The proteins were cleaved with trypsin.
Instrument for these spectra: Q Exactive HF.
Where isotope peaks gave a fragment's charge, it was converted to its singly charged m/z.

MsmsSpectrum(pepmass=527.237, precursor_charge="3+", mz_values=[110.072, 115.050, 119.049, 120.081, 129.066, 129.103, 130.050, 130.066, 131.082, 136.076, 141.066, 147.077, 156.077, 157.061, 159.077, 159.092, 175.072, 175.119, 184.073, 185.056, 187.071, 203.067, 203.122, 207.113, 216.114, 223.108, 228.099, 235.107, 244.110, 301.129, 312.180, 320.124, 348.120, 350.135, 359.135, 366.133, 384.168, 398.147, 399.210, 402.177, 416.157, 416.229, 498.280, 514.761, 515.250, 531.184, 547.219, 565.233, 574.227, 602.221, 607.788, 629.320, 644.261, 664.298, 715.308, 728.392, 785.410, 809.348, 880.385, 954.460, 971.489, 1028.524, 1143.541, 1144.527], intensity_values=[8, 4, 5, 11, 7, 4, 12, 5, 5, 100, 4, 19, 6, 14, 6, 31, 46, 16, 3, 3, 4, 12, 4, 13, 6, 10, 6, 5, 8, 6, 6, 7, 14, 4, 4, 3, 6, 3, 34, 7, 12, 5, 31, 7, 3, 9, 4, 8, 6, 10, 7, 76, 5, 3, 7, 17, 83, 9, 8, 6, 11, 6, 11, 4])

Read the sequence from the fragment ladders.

Precursor at m/z 527.237 and 3+, hence neutral mass 1578.689 Da.

Stepping through the y ions from the C-terminus, beginning from water plus a proton (19.018):
y1 175.119: +156.101 = R
y2 312.180: +137.061 = H
y3 399.210: +87.030 = S
y4 498.280: +99.070 = V
y5 629.320: +131.040 = M
y6 728.392: +99.072 = V
y7 785.410: +57.018 = G
y8 971.489: +186.079 = W
y9 1028.524: +57.035 = G
y10 1143.541: +115.017 = D
Beyond the last y ion, up to the whole peptide (MH+): 436.16 = a gap (residues unknown)

We read the b series from the N-terminus, starting from a proton (1.007):
b2 203.067: +202.060 = a gap that may be A + M, or D + S (this step gives no order)
b3 366.133: +163.066 = Y

Given the precursor mass, the b ion at 366.133 and the y ion at 1143.541 break bonds that are 71.03 apart: A

So far the sequence reads <gap 202.060>YADGWGVMVSHR, with masses in place of the unread parts.

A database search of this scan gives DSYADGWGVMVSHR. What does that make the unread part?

202.060: DS, 202.059 by calculation
Total: 1578.689 Da calculated, 1578.689 Da from the precursor.

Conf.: 99%
Labelled peaks: 110.072 imm. H, 136.076 imm. Y, 159.077 int AD-CO, 159.092 imm. W, 175.072 a2, 175.119 y1, 185.056 b2-H2O, 187.071 int AD, 203.067 b2, 207.113 int YA-CO, 216.114 int GW-CO, 235.107 int YA, 244.110 int GW, 301.129 int GWG, 312.180 y2, 348.120 b3-H2O, 350.135 int YAD, 359.135 int DGW, 366.133 b3, 399.210 y3, 416.157 int DGWG, 498.280 y4, 514.761 y9 2+, 607.788 y11 2+, 629.320 y5, 728.392 y6, 785.410 y7, 954.460 y8-NH3, 971.489 y8, 1028.524 y9, 1143.541 y10